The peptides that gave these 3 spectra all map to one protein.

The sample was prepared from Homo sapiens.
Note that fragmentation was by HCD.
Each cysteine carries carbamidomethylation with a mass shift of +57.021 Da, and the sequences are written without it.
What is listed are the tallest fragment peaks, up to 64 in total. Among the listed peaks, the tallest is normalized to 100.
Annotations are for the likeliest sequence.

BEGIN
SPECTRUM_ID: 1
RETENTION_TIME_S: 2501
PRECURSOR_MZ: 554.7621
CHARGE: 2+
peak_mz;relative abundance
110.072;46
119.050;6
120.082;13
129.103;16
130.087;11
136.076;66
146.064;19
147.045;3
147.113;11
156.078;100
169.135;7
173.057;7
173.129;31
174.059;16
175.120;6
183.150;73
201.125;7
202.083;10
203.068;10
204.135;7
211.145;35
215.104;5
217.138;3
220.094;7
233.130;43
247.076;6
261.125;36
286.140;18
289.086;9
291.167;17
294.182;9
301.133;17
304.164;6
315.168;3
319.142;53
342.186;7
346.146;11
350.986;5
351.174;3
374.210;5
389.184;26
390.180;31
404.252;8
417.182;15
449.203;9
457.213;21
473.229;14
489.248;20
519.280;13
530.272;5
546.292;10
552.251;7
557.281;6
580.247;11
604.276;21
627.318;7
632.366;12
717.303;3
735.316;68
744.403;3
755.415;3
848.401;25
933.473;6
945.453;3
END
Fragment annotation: 156.078 is y1+ | 319.142 is y2+ | 390.180 is y3+ | 489.248 is y4+ | 604.276 is y5+ | 735.316 is y6+ | 848.401 is y7+ | 945.453 is y8+ | 473.229 is y8++ | 261.125 is b2+ | 374.210 is b3+ | 301.133 is y2-H2O+ | 717.303 is y6-H2O+ | 233.130 is a2+ | 183.150 is internal-PI-CO | 211.145 is internal-PI | 215.104 is internal-DV | 247.076 is internal-MD | 286.140 is internal-DVA | 342.186 is internal-PIM | 346.146 is internal-MDV | 417.182 is internal-MDVA | 449.203 is internal-DVAY | 457.213 is internal-PIMD | 627.318 is internal-PIMDVA | 110.072 is H immonium | 136.076 is Y immonium
First choice: YPIMDVAYH
Conf.: secure, 99%
Runners-up: none in contention

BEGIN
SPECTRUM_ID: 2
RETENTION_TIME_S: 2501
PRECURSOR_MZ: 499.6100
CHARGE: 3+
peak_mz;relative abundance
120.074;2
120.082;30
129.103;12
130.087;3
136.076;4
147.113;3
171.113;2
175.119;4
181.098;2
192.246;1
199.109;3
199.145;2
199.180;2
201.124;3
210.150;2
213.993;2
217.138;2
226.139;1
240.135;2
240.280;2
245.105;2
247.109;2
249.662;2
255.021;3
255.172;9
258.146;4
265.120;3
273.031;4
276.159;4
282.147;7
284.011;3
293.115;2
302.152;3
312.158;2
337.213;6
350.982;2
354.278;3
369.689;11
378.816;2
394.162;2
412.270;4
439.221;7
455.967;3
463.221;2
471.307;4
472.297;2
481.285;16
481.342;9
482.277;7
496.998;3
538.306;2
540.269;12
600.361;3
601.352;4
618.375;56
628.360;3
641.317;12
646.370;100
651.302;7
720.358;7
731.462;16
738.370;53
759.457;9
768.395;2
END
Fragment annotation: 147.113 is y1+ | 276.159 is y2+ | 439.221 is y3+ | 540.269 is y4+ | 641.317 is y5+ | 738.370 is y6+ | 369.689 is y6++ | 412.270 is b4+ | 646.370 is b6+ | 759.457 is b7+ | 129.103 is y1-H2O+ | 130.087 is y1-NH3+ | 258.146 is y2-H2O+ | 312.158 is y5-H2O++ | 720.358 is y6-H2O+ | 482.277 is b5-NH3+ | 628.360 is b6-H2O+ | 618.375 is a6+ | 731.462 is a7+ | 171.113 is internal-PT-CO | 181.098 is internal-PT-H2O | 199.109 is internal-PT | 247.109 is internal-TY-H2O | 265.120 is internal-TY | 293.115 is internal-YE | 394.162 is internal-TYE | 463.221 is internal-PTTY | 120.082 is F immonium | 136.076 is Y immonium
First choice: RLAASFIPTTYEK
Conf.: secure, 99%
Runners-up: none in contention

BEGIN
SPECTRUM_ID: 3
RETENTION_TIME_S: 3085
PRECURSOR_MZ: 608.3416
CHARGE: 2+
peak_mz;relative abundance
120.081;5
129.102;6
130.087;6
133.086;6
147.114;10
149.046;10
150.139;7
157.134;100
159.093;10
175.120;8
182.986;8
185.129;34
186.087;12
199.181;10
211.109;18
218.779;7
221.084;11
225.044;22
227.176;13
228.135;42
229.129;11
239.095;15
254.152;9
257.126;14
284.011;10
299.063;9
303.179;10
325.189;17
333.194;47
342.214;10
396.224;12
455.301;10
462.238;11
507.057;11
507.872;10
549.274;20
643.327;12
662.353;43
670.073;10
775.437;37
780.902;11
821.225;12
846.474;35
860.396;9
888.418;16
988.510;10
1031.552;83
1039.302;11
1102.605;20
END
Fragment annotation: 147.114 is y1+ | 333.194 is y2+ | 462.238 is y3+ | 549.274 is y4+ | 662.353 is y5+ | 775.437 is y6+ | 846.474 is y7+ | 1031.552 is y10+ | 1102.605 is y11+ | 185.129 is b2+ | 129.102 is y1-H2O+ | 130.087 is y1-NH3+ | 157.134 is a2+ | 186.087 is internal-AGG | 199.181 is internal-LL-CO | 227.176 is internal-LL | 257.126 is internal-AGGA | 159.093 is W immonium
First choice: LAGGAALLSEWK
Conf.: secure, 99%
Runners-up: none in contention

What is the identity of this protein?
Sphingomyelin phosphodiesterase 3 (SMPD3, Q9NY59).

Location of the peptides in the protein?
RLAASFIPTTYEK (33-45), LAGGAALLSEWK (105-116), YPIMDVAYH (413-421).

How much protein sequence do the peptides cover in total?
The coverage comes to 34 of 655 residues, or 5%.